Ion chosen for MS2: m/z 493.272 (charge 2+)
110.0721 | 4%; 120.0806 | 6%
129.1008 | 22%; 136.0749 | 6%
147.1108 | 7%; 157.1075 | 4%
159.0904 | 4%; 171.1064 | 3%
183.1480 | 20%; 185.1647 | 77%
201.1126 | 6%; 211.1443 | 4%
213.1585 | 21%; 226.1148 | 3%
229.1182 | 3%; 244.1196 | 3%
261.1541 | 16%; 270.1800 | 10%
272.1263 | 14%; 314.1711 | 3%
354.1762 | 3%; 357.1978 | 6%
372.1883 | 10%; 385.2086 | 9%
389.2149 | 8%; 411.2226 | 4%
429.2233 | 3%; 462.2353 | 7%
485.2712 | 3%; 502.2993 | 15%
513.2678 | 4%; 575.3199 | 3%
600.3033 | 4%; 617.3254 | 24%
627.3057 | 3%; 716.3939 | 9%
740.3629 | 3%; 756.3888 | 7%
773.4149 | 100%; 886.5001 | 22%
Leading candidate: PIAEIWEK
Probability correct: 0.60
Neutral mass: 984.529 Da
Ions assigned: y1-H2O at 129.1008 | y1 at 147.1108 | W immonium at 159.0904 | a2 at 183.1480 | b2 at 211.1443 | b4 at 411.2226 | y3 at 462.2353 | y4 at 575.3199

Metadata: Protein digestion was performed with trypsin.